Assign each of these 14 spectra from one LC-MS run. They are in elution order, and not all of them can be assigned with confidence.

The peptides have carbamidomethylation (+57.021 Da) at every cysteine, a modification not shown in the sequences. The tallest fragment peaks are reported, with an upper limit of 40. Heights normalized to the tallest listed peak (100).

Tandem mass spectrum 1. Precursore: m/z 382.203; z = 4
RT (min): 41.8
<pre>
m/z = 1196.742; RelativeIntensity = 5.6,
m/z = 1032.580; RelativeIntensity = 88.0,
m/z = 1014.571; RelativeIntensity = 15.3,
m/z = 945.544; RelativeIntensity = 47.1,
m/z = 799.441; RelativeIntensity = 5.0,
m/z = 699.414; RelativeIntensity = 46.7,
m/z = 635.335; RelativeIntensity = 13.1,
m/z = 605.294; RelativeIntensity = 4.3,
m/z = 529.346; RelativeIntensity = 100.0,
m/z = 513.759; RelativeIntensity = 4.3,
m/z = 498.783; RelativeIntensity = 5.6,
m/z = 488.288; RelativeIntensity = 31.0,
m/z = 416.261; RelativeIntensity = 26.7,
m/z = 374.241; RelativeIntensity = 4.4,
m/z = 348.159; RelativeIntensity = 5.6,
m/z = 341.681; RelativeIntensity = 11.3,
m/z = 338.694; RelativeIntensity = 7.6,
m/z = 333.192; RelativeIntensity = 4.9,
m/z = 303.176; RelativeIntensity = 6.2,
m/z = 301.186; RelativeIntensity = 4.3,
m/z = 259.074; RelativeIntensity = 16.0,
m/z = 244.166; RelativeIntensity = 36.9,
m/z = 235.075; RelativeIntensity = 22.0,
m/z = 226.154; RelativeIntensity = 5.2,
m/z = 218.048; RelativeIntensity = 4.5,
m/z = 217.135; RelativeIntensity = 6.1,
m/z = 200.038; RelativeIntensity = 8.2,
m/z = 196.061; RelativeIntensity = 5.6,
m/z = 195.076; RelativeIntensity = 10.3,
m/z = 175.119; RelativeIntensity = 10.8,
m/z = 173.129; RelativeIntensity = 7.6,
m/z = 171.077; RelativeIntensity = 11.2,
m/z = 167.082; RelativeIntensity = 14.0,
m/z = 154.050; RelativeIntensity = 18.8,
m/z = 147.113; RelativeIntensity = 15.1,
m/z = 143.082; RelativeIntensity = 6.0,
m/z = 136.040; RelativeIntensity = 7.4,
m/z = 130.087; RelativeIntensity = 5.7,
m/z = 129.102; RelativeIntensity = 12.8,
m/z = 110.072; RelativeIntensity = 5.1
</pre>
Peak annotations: {"y1+": 147.113, "y2+": 244.166, "y3+": 301.186, "y6++": 333.192, "y11++": 635.335, "y1-H2O+": 129.102, "y1-NH3+": 130.087, "y2-H2O+": 226.154, "immonium H": 110.072}
Peptide candidates:
* AGQSVRFDVHQGPK - 0.90
Elemental formula: C66H104N22O20
Intensity explained: 15%
Bond coverage: 5 of 13
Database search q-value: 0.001

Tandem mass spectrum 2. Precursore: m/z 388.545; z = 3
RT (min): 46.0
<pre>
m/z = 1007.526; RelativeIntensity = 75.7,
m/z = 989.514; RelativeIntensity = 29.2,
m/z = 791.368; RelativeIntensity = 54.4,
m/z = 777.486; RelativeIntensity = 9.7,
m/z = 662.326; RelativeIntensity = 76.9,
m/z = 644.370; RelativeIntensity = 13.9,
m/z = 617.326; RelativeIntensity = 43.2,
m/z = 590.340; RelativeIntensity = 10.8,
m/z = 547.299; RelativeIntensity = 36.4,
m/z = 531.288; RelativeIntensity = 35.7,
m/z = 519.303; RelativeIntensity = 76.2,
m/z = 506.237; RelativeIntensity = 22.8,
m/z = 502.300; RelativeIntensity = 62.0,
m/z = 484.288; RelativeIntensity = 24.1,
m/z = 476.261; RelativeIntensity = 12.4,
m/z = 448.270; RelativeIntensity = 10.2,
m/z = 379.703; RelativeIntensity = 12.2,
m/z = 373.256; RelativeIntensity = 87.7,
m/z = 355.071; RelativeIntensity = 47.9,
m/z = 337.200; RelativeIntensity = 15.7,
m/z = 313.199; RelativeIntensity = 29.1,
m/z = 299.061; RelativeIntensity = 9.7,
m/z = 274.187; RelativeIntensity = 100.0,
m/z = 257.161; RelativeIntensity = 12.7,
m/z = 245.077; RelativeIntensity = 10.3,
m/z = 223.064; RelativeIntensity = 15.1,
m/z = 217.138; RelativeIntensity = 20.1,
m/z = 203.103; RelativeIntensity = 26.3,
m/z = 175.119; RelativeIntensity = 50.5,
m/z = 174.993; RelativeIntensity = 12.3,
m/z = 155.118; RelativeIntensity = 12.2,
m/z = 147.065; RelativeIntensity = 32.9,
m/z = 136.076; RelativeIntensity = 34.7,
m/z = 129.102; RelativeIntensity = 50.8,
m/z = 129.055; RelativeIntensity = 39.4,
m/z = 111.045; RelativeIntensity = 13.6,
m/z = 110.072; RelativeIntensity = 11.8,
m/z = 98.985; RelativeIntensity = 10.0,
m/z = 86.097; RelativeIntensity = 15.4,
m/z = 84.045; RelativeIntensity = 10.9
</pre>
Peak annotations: {"y1+": 175.119, "y2+": 274.187, "y3+": 373.256, "y4+": 502.300, "y5+": 617.326, "y8+": 1007.526, "b3+": 313.199, "b4+": 476.261, "b5+": 547.299, "b6+": 662.326, "b7+": 791.368, "b9+": 989.514, "y2-NH3+": 257.161, "y4-H2O+": 484.288, "a2+": 129.102, "a4+": 448.270, "a5+": 519.303, "int DE": 245.077, "int RYAD": 506.237, "immonium E-H2O": 84.045, "immonium Y": 136.076}
Peptide candidates:
* GVRYADEVVR - 0.99
Elemental formula: C50H82N16O16
Intensity explained: 71%
Bond coverage: 8 of 9
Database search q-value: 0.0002

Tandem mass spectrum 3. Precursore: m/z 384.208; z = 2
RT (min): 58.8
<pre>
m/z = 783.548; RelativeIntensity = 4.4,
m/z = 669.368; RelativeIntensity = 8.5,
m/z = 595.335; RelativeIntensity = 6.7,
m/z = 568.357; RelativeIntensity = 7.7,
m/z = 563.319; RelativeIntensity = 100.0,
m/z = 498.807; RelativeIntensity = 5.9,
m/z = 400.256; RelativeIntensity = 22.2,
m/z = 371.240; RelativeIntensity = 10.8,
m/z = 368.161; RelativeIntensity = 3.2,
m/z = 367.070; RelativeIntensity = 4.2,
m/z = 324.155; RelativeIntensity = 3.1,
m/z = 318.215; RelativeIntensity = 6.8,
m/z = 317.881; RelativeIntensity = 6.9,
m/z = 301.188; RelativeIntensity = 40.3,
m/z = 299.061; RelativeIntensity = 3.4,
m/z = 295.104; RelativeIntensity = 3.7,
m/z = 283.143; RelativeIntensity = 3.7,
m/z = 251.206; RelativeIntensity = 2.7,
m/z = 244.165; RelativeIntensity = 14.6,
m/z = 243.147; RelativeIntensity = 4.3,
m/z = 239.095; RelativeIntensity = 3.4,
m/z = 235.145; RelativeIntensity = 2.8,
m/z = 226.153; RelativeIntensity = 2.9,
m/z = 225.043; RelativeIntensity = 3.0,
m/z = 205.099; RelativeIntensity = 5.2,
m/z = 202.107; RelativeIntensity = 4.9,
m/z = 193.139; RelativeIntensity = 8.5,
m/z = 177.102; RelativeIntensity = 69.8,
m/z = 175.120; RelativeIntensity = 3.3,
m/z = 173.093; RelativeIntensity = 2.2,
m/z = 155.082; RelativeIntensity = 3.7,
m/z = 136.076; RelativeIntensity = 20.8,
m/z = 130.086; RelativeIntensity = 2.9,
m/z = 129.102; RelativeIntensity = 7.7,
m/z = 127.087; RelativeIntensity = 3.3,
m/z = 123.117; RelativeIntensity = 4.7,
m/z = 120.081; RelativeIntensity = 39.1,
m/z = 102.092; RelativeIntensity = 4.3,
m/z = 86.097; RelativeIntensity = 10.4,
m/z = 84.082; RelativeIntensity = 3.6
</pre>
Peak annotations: {"y2+": 244.165, "y3+": 301.188, "y4+": 400.256, "y5+": 563.319, "b2+": 205.099, "b3+": 368.161, "y1-H2O+": 129.102, "y1-NH3+": 130.086, "y2-H2O+": 226.153, "a2+": 177.102, "int GP-CO": 127.087, "int GP": 155.082, "immonium K-NH3": 84.082, "immonium F": 120.081, "immonium Y": 136.076}
Peptide candidates:
* GFYVGPK - 0.95
Elemental formula: C38H54N8O9
Intensity explained: 72%
Bond coverage: 4 of 6
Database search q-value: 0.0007

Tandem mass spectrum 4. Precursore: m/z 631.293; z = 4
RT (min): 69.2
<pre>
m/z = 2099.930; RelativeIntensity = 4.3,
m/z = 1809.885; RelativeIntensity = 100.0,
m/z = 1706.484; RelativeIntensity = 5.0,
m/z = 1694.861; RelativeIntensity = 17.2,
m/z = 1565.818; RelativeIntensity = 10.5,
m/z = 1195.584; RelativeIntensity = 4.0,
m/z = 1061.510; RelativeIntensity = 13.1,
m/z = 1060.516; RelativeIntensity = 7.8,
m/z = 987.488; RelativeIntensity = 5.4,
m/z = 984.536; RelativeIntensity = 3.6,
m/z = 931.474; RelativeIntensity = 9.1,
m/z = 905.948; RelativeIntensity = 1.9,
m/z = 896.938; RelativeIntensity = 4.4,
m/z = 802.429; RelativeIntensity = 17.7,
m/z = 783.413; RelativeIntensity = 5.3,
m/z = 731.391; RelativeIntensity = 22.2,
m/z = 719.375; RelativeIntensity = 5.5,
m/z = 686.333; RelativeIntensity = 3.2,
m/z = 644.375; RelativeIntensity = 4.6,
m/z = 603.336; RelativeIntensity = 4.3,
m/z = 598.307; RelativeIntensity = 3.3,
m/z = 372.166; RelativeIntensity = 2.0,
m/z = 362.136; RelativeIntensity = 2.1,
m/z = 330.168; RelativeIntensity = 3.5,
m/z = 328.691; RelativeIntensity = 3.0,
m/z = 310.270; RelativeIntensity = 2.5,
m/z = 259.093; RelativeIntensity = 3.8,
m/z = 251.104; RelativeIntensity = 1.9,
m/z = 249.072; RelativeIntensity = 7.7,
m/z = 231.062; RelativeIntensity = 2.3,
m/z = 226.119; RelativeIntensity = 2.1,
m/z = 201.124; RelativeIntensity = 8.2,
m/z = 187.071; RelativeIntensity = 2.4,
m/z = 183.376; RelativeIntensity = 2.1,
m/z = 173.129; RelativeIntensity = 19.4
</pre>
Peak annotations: {"y2+": 249.072, "b9+": 984.536, "b15+": 1565.818, "b15++": 783.413, "b16+": 1694.861, "b17+": 1809.885, "y2-H2O+": 231.062, "b17-NH3++": 896.938, "int LS-CO": 173.129, "int EG": 187.071, "int LS": 201.124, "int PQ": 226.119}
Peptide candidates:
* RFHTLSGGKPQVEGAEDYTEADD - 0.90
Elemental formula: C107H160N30O41
Intensity explained: 58%
Bond coverage: 5 of 22
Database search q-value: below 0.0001

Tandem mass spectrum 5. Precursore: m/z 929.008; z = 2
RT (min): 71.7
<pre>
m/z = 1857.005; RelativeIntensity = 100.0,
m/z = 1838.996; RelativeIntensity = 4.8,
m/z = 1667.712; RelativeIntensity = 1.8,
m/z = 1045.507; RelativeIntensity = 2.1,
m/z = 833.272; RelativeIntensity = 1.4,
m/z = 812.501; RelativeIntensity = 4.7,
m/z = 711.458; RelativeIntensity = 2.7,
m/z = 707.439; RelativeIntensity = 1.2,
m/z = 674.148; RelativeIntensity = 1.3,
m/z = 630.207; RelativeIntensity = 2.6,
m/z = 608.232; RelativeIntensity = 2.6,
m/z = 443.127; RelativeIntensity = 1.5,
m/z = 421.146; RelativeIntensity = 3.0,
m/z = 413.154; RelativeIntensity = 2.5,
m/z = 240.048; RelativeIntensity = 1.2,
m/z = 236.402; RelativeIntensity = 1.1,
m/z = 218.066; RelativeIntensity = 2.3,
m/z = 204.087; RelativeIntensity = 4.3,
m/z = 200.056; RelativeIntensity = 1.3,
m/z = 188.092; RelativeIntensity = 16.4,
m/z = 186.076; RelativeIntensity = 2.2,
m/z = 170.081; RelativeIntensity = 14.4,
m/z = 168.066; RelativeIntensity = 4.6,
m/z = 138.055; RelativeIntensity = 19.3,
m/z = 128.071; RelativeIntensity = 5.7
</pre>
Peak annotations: {"y9+": 1045.507, "b6+": 711.458, "b7+": 812.501, "parent+": 1857.005}
Peptide candidates:
* RQVITLTPQQDESTLK - 0.60
* another sequence or form - 0.40

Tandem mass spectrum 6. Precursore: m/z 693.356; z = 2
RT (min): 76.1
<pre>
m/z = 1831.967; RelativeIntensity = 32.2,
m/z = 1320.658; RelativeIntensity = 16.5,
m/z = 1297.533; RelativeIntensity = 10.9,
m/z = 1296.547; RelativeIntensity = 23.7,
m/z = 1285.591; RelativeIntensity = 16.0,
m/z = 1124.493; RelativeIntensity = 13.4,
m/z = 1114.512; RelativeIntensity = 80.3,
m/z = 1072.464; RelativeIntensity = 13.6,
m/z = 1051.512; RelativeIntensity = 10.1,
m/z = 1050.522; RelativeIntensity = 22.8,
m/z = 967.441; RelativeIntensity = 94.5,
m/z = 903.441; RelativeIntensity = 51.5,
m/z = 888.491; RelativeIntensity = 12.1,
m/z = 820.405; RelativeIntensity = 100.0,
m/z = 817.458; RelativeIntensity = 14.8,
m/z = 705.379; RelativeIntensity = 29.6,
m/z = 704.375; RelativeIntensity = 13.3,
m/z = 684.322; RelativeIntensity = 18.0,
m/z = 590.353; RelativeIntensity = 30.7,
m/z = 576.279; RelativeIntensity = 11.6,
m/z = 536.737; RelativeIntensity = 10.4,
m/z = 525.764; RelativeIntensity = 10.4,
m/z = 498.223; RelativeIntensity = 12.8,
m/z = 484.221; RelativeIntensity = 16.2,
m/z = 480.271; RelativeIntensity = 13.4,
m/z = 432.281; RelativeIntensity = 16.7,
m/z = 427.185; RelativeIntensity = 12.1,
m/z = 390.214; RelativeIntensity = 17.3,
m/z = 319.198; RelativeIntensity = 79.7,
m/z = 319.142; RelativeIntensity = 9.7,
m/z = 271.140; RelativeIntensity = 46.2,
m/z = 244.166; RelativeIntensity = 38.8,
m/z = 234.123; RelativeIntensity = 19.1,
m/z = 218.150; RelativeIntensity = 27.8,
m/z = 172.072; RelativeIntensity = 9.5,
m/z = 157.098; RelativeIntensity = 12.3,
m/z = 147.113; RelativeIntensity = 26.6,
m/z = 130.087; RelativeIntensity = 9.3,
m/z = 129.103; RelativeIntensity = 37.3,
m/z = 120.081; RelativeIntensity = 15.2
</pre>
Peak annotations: {"y3+": 390.214, "y5+": 576.279, "y6+": 704.375, "y7+": 817.458, "y8+": 888.491, "y9++": 480.271, "b4+": 427.185, "b5+": 498.223}
Peptide candidates:
* [Gln->pyro-Glu]-QTVDAALKDAQSR - 0.90
Elemental formula: C57H96N18O22
Intensity explained: 10%
Bond coverage: 6 of 12
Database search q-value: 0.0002
Another precursor seems to contribute: VGNFM[Oxidation]DDSAITAK (2+), giving y1+ 147.113, b2+ 157.098, y2+ 218.150, b3+ 271.140, y3+ 319.198, y4+ 432.281, y6+ 590.353, y7+ 705.379, y9+ 967.441, y10+ 1114.512

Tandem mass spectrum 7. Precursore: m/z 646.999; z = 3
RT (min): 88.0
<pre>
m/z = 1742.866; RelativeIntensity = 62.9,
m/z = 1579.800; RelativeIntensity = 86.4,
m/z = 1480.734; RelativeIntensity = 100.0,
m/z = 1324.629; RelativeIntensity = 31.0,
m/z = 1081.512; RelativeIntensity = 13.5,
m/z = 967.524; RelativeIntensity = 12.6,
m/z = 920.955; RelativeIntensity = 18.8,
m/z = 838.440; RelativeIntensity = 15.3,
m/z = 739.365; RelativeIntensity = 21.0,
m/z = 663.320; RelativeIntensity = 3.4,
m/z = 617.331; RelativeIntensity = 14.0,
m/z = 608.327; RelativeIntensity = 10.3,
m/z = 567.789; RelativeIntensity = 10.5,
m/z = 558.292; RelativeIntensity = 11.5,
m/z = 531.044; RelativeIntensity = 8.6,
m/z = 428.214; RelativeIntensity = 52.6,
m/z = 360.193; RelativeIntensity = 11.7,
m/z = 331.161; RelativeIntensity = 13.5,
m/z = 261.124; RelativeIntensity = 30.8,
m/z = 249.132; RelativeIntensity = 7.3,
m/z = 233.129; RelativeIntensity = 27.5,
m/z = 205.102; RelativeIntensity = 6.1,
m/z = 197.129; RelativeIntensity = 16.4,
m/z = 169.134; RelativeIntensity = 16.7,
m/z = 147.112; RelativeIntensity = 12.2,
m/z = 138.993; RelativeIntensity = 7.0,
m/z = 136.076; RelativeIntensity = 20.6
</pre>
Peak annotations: {"y1+": 147.112, "y6+": 739.365, "y9+": 1081.512, "y11+": 1324.629, "y13+": 1480.734, "y14+": 1579.800, "y15+": 1742.866, "b2+": 197.129, "b3+": 360.193, "a2+": 169.134, "int PY-CO": 233.129, "int PY": 261.124, "immonium Y": 136.076}
Peptide candidates:
* VPYVGVDKDNLSEFTQK - 0.90
Elemental formula: C87H135N21O29
Intensity explained: 70%
Bond coverage: 7 of 16
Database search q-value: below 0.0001

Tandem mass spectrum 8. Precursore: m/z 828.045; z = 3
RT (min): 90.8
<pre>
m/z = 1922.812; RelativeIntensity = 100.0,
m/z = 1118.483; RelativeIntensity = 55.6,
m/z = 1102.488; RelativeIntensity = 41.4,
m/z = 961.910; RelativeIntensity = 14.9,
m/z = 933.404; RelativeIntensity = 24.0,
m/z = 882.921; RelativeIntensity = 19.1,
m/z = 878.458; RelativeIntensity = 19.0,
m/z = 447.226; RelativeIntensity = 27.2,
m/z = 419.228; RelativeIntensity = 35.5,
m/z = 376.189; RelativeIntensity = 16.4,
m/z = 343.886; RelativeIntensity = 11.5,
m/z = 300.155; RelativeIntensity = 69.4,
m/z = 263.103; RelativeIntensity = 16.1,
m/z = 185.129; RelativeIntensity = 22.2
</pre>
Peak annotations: {"y10+": 1118.483, "y18++": 933.404, "y19+": 1922.812, "y19++": 961.910, "b2+": 185.129, "b3+": 300.155, "b4+": 447.226, "a4+": 419.228, "int DF": 263.103, "int LDF": 376.189}
Peptide candidates:
* ALDFIGGMNTSASVPHSM[Oxidation]DESTAK - 0.50
* ALDFIGGM[Oxidation]NTSASVPHSMDESTAK - 0.40
The fragments leave the site open.

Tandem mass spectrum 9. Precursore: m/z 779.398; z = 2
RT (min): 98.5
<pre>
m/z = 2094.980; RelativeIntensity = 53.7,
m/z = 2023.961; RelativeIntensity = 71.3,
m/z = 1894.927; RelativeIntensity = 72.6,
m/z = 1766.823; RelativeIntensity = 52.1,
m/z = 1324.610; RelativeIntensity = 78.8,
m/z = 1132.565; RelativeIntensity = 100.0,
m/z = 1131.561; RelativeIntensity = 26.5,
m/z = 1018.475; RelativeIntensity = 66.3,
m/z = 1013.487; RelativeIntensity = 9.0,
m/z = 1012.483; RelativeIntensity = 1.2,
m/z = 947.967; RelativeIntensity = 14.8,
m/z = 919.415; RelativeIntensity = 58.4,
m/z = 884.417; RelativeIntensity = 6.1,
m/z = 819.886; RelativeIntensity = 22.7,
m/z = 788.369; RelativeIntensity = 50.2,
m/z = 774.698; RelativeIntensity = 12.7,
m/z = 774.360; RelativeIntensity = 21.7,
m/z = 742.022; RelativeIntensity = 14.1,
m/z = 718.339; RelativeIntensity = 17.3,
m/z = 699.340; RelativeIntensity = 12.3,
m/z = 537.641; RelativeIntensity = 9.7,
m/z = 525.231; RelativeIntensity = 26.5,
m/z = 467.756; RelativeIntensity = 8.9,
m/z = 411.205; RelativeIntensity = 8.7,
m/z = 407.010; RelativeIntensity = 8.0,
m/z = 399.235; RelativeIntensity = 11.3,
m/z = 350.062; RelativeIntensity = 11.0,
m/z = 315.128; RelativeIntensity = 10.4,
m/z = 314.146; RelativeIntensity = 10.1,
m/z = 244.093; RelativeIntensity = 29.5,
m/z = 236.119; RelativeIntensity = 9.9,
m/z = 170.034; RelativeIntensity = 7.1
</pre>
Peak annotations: {"y7+": 788.369, "y8+": 919.415, "y9+": 1018.475, "y10+": 1131.561, "b4+": 314.146}
Peptide candidates:
* GAANILVMPNMEAAR - 0.90
Elemental formula: C65H112N20O20S2
Intensity explained: 23%
Bond coverage: 5 of 14
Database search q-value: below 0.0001

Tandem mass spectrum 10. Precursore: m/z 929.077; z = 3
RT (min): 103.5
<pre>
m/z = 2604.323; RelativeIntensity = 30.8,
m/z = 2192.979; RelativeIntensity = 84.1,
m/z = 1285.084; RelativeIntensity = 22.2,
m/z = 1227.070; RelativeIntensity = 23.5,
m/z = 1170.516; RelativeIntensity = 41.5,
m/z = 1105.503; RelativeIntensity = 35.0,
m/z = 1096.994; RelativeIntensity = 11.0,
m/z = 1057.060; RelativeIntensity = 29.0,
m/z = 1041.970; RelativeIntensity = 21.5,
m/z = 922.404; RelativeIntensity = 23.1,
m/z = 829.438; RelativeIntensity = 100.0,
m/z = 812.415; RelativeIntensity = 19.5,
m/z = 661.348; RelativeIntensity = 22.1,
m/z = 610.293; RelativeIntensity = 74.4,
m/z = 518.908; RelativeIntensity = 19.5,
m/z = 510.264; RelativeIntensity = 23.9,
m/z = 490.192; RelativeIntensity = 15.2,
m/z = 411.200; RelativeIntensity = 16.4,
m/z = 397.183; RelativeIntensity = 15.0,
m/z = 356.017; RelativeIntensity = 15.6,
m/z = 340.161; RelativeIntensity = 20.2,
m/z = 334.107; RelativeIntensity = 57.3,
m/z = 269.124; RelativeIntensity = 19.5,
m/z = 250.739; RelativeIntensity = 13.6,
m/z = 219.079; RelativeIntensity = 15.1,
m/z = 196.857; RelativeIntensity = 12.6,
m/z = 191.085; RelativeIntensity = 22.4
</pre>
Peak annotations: {"y6++": 340.161, "y8+": 922.404, "y18++": 1105.503, "b2+": 219.079, "b3+": 334.107, "y18-NH3+": 2192.979, "y18-NH3++": 1096.994, "a2+": 191.085}
Peptide candidates:
* SMDLEQECETLREELNETNSETK - 0.60
* another sequence or form - 0.40

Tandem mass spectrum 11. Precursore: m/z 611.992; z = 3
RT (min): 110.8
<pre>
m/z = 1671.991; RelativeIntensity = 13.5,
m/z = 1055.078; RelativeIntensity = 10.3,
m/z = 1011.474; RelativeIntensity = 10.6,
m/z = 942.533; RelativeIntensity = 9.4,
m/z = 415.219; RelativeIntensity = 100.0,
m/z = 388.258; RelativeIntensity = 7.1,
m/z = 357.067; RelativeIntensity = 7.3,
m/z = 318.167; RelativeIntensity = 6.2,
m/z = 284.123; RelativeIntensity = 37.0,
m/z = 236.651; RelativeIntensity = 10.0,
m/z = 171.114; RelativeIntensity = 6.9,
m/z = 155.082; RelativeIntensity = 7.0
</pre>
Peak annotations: {"y3+": 388.258, "b2+": 171.114}
Peptide candidates:
* VAVADIDASTFDQIIQK - 0.60
* another sequence or form - 0.40

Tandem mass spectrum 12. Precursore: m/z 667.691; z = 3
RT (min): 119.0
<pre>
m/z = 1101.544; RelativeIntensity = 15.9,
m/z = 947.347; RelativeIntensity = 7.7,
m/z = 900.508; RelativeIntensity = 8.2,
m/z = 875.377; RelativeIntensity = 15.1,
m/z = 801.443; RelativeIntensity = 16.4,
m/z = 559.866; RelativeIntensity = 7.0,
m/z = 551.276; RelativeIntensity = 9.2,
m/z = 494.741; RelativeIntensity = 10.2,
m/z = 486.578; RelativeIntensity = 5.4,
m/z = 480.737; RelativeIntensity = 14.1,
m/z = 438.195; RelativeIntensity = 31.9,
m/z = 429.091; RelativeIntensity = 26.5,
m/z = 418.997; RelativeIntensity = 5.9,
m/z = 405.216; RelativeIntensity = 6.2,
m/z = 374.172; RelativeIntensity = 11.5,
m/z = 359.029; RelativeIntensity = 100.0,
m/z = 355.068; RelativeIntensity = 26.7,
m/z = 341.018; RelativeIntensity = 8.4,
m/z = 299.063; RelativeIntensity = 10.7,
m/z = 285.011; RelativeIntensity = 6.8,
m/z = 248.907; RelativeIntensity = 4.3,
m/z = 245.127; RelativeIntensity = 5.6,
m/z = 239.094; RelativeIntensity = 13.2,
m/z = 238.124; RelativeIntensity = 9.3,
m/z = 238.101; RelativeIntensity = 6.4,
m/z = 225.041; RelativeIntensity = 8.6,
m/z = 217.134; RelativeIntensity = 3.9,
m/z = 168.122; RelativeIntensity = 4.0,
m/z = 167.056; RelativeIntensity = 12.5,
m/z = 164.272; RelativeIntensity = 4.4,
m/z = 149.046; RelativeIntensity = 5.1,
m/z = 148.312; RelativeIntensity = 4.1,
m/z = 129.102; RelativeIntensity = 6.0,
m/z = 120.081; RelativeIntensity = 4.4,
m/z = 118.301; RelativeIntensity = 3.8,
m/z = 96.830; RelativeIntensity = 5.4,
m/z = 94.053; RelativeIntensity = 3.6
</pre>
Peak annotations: {"y8+": 801.443, "y9+": 900.508, "b7+": 875.377, "b7++": 438.195, "b8++": 494.741, "b9+": 1101.544, "b9++": 551.276, "y1-H2O+": 129.102, "immonium F": 120.081}
Peptide candidates:
* DFRHGFDILVGQIDGALK - 0.40
* DFRHGFDLLVGQIDGALK - 0.20
* another sequence or form - 0.40
The I/L forms fit the peaks equally well.

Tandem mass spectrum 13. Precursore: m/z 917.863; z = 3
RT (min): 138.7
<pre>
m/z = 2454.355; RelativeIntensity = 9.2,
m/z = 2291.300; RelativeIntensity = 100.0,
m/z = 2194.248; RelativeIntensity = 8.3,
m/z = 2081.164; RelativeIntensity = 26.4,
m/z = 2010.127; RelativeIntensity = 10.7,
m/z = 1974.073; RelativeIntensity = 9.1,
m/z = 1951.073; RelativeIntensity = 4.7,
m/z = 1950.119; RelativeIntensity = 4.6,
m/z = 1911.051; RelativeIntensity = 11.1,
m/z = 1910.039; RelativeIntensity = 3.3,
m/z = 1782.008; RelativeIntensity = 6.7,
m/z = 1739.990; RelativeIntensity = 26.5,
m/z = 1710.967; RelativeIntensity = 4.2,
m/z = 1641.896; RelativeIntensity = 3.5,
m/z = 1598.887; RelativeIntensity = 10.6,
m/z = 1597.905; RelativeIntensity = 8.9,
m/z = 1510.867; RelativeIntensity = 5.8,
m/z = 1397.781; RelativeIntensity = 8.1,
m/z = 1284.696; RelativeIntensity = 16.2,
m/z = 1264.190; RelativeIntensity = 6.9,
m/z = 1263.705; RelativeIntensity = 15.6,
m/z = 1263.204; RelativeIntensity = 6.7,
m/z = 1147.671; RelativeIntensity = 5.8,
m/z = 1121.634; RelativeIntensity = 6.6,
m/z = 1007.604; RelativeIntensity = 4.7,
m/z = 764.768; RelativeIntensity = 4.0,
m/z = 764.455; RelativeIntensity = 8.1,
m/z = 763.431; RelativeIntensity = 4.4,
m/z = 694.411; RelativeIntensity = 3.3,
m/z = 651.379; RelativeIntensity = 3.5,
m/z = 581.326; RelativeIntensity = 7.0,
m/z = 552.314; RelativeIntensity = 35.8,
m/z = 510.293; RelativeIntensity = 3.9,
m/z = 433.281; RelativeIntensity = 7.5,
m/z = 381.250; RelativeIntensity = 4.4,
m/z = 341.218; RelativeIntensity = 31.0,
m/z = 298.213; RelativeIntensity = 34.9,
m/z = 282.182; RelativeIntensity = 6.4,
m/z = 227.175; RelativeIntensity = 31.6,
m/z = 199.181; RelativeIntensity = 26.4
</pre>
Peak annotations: {"y3+": 341.218, "y5+": 552.314, "y6+": 651.379, "y10+": 1121.634, "y11+": 1284.696, "y12+": 1397.781, "y13+": 1510.867, "y14+": 1597.905, "y15+": 1710.967, "y16+": 1782.008, "y17+": 1911.051, "y18+": 2010.127, "y19+": 2081.164, "y20+": 2194.248, "y21+": 2291.300, "y22+": 2454.355, "y23++": 1263.204, "b2+": 227.175, "b3+": 298.213, "a2+": 199.181, "int PIA": 282.182, "int PIAV": 381.250, "int PIAVE": 510.293, "int PIAVEA": 581.326, "y23++ M+1": 1263.705}
Peptide candidates:
* LIAYPIAVEALSLIYNKDLVPNPPK - 0.99
Elemental formula: C131H211N29O35
Intensity explained: 80%
Bond coverage: 17 of 24
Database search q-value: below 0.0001

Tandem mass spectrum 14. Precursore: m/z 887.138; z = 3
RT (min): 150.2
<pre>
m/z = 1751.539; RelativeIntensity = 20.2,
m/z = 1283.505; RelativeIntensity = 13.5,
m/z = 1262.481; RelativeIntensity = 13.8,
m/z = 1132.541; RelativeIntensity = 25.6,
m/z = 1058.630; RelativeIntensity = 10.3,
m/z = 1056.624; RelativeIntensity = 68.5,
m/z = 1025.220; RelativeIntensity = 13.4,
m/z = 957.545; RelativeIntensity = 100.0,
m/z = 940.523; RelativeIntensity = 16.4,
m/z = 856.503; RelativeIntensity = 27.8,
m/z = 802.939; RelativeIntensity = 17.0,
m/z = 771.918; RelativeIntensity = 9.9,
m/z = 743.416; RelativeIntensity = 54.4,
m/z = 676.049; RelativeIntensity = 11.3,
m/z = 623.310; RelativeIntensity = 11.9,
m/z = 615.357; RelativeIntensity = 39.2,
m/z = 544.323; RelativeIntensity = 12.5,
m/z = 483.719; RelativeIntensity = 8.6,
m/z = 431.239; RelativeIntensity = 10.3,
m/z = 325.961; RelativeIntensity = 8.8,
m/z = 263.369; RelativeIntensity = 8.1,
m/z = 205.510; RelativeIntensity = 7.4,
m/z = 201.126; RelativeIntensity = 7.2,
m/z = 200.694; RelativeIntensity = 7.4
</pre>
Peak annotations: {"y4+": 431.239, "y5+": 544.323, "y6+": 615.357, "y7+": 743.416, "y8+": 856.503, "y9+": 957.545, "y10+": 1056.624, "b10+": 1132.541, "y9-NH3+": 940.523, "a2+": 201.126}
Peptide candidates:
* LDNETMTLDVIASSLVTLQALNAAR - 0.90
Elemental formula: C113H195N31O40S
Intensity explained: 69%
Bond coverage: 8 of 24
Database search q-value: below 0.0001

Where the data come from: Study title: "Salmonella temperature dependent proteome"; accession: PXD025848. The analysed material came from Salmonella enterica subsp. enterica serovar Typhimurium str. 14028S. The study examines how Salmonella Typhimurium adapts its proteome to growth outside the host, combining nutrient-rich (LB) or minimal (PCN) medium with growth temperatures from 8 °C to 37 °C. Whole-cell lysates of wild-type cultures at late-log phase were analysed by label-free quantification, with three biological replicates per condition. Each lower temperature was compared with 37 °C in the same medium. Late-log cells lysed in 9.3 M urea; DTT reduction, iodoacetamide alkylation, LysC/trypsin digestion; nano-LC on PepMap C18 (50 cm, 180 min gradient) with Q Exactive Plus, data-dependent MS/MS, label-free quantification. Sample details: strain: 14028s (NCTC 12023); genotype: wild type; material: whole cell lysate; treatment: growth temperature 20 °C; medium: LB medium. Proteolysis was carried out with trypsin.